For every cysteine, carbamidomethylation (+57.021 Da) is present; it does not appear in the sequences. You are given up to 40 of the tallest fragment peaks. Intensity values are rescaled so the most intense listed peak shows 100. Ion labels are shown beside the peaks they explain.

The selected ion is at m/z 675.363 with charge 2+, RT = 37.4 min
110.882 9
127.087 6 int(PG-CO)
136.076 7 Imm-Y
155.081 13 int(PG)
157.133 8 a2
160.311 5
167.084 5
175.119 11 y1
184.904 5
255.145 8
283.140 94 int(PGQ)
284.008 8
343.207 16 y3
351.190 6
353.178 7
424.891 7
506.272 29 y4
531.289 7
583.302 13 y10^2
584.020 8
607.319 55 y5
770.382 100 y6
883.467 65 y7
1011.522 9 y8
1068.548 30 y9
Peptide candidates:
  LAPGQLYTYPAR - 65%
  LAPGQIYTYPAR - 30%
The I/L forms fit the peaks equally well.
Precursor neutral mass: 1348.711 Da

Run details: Species: Homo sapiens. Fragmentation type: HCD.